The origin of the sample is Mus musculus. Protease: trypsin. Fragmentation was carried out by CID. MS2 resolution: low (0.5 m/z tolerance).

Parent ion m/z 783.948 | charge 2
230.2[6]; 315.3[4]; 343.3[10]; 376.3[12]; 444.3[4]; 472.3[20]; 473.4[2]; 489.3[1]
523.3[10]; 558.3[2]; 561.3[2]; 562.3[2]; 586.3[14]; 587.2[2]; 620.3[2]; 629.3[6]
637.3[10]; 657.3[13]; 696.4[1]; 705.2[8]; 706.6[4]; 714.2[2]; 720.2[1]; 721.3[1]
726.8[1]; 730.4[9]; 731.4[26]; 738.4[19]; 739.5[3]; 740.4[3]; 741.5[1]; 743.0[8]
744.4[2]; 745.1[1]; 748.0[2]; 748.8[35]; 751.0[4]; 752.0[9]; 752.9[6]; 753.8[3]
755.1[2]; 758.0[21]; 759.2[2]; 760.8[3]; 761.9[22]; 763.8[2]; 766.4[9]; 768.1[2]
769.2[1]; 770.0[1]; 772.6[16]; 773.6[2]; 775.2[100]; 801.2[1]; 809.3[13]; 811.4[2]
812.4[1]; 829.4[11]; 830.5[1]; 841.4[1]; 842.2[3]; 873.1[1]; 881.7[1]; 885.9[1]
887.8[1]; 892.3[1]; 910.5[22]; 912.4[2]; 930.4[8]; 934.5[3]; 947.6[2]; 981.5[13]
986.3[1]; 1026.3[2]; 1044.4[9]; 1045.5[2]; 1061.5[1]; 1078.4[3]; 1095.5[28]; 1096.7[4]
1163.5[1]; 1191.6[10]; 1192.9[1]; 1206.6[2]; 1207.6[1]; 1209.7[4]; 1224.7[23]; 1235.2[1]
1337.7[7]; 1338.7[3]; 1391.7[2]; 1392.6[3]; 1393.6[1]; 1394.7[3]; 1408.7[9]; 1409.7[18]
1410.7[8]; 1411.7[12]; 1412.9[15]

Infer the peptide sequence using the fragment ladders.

The precursor is at m/z 783.948, its charge is 2+, and its neutral mass is 1565.881 Da.

Here is the y series, read from the C-terminus and starting from water plus a proton (19.018):
y1 376.3: +357.3 = K(+229.16)
y2 523.3: +147.0 = F
y3 637.3: +114.0 = N
y4 738.4: +101.1 = T
y5 809.3: +70.9 = A
y6 910.5: +101.2 = T
y7 981.5: +71.0 = A
y8 1095.5: +114.0 = N
y9 1224.7: +129.2 = E
From the last y ion to the intact peptide (MH+): 342.2 = L/I with the terminal +229.16

With a proton (1.007) as the starting point, the b ladder from the N-terminus reads:
b1 343.3: +342.3 = L/I with the terminal +229.16
b2 472.3: +129.0 = E
b3 586.3: +114.0 = N
b4 657.3: +71.0 = A
b6 829.4: +172.1 = a gap that fits A + T, or D + G (order open)
b7 930.4: +101.0 = T
b8 1044.4: +114.0 = N
b9 1191.6: +147.2 = F
Subtract the last b ion from the whole peptide (MH+, less water): 357.3 = K(+229.16)

Assigned peptide [TMT6plex]-LENATATNFK[TMT6plex], theoretical mass 1565.882 Da. The mass differences alone cannot distinguish L from I.

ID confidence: high, 99%
Fragment assignments:
a1	315.3
b1	343.3
y1	376.3
a2	444.3
b2	472.3
b2 M+1	473.4
y2	523.3
a3	558.3
b3	586.3
b3 M+1	587.2
a4	629.3
y3	637.3
b4	657.3
a5	730.4
y4	738.4
y4 M+1	739.5
parent-18^2	775.2
y5	809.3
b6	829.4
b6 M+1	830.5
y6	910.5
b7-18	912.4
b7	930.4
y7	981.5
b8	1044.4
b8 M+1	1045.5
y8	1095.5
y8 M+1	1096.7
b9	1191.6
y9-18	1206.6
y9	1224.7